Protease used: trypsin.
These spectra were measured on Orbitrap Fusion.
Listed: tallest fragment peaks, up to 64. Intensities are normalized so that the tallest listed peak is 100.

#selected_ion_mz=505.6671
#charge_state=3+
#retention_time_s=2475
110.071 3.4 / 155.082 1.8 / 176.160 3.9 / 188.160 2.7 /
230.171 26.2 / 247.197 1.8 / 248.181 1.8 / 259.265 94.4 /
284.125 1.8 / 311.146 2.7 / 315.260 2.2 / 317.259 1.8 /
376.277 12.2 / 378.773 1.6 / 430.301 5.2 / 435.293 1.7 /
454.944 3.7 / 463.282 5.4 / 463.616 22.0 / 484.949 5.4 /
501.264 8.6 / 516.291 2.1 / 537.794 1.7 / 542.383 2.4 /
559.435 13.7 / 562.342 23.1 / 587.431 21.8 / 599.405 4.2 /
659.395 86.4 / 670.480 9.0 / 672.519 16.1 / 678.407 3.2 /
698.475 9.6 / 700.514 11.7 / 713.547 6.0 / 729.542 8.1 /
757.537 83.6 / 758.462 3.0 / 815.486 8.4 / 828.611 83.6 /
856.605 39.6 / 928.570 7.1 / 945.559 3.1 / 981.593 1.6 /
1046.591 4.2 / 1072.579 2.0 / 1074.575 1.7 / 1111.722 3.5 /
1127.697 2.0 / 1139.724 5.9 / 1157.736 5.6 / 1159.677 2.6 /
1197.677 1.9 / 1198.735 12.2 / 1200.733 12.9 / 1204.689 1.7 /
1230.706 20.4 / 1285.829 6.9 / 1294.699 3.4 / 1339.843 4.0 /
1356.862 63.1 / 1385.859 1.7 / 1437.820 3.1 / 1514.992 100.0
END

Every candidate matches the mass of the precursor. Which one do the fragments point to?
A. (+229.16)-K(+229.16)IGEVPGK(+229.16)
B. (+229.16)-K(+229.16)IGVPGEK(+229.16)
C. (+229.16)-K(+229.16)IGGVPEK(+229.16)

B fits best. How many b and y ions match? 8 for A, 11 for B and 8 for C.

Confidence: 0.99
Ions assigned: 230.171 -> cleaved tag, 284.125 -> int PGE, 376.277 -> y1, 559.435 -> a1, 562.342 -> y3, 587.431 -> b1, 659.395 -> y4, 672.519 -> a2, 700.514 -> b2, 729.542 -> a3, 757.537 -> b3, 758.462 -> y5, 815.486 -> y6, 828.611 -> a4, 856.605 -> b4, 928.570 -> y7, 1111.722 -> a7, 1139.724 -> b7, 1514.992 -> parent